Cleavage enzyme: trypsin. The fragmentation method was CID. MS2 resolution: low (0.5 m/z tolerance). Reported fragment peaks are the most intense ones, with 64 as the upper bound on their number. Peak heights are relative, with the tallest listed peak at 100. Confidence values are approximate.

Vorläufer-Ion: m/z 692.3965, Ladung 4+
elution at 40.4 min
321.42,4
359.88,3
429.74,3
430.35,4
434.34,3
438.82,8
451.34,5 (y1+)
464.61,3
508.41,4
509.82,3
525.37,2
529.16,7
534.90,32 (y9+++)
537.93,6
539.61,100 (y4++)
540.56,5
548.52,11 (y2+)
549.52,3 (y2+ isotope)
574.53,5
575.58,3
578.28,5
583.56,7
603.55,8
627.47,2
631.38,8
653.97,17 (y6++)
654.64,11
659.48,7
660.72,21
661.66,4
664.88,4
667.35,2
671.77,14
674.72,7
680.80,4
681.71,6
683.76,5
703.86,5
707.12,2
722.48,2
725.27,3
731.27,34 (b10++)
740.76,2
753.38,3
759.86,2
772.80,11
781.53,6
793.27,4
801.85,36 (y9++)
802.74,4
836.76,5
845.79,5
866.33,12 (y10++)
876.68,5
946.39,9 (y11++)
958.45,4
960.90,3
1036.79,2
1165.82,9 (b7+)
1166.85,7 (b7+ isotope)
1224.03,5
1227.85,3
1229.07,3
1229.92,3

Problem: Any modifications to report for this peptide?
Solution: Yes, the peptide bears a TMTpro tag on the N-terminus, carbamidomethylation on C6, a TMTpro tag on K14 and a TMTpro tag on K16.

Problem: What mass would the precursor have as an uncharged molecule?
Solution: M = (m/z − 1.00728) × 4 = 2765.557 Da.

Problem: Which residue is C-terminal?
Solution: Lysine, i.e. K.

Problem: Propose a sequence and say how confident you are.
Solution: [TMTpro]-ELNNTC[Carbamidomethyl]EPVVTQPK[TMTpro]PK[TMTpro] (prob. 99%)